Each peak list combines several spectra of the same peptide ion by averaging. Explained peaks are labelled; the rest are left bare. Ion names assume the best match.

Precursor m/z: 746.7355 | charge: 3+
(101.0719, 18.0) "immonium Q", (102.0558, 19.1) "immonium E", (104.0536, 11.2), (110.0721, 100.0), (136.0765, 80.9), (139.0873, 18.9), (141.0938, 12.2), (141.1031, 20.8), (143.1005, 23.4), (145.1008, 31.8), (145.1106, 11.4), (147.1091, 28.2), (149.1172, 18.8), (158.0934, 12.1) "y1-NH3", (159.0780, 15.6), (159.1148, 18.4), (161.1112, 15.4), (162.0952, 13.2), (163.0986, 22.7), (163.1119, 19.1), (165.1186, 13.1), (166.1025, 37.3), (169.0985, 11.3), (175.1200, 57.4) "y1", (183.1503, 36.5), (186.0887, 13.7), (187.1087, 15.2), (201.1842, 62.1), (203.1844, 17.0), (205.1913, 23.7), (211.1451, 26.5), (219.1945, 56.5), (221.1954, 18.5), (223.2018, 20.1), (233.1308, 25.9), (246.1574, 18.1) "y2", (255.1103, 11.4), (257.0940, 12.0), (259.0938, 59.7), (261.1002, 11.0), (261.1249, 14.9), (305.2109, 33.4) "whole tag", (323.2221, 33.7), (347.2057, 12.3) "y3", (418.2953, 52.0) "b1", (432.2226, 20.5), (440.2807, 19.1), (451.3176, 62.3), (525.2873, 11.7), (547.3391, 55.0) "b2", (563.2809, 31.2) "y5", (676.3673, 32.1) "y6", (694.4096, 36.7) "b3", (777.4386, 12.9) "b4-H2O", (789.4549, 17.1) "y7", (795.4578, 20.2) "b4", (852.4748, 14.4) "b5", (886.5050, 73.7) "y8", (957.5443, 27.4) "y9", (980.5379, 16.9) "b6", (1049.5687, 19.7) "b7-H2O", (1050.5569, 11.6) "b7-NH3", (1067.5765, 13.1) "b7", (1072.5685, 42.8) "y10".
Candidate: (+304.21)-LEFTGQSVDAPLLSETAR
Confidence in the match: 99%
Modified residues: an iTRAQ 8-plex tag on the N-terminus
Elemental formula: C91[13C]7H160N25[15N]O33
Theoretical neutral mass: 2237.1846 Da

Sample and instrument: organism=Escherichia coli. The spectra were recorded with HCD fragmentation.